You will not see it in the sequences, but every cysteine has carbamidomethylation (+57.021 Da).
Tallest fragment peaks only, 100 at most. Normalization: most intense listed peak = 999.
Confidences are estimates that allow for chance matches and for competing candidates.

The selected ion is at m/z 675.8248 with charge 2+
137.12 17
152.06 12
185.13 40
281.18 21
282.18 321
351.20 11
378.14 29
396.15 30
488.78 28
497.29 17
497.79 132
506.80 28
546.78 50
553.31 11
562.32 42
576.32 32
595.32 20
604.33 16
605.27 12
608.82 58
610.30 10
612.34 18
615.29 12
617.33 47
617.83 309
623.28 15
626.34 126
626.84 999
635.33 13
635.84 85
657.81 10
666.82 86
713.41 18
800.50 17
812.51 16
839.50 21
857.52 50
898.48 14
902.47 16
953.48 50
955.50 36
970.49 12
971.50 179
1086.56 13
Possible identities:
1) EEHGGLIR(+10)S(ph)PR(+10): confident, 99%
Mods: a heavy SILAC label on R8, phosphorylation on S9 and a heavy SILAC label on R11; Calculated mass: 1349.6356 Da; Precursor mass error: -0.4 ppm; Intensity explained: 67%; Bond coverage: 8 of 10; Protein: Splicing factor U2AF 65 kDa subunit (U2AF2, P26368); Residues: 71-81; Protein's organism: Homo sapiens; Order taken from the database: G5-L6
Peak labels: [(626.84, "prec-H3PO4(2+)"), (282.18, "y2"), (971.50, "b9-H3PO4"), (497.79, "y9-H3PO4(2+)"), (666.82, "prec-H2O(2+)"), (546.78, "y9(2+)"), (857.52, "y8-H3PO4"), (562.32, "y10-H3PO4(2+)"), (185.13, "y1"), (955.50, "y8"), (396.15, "b3"), (378.14, "b3-H2O"), (800.50, "y7-H3PO4"), (902.47, "b8"), (623.28, "b6"), (898.48, "y7"), (615.29, "y4"), (605.27, "b6-H2O"), (351.20, "y3-H3PO4")]

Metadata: The biological source of the sample is Homo sapiens. Data acquired on Orbitrap Fusion.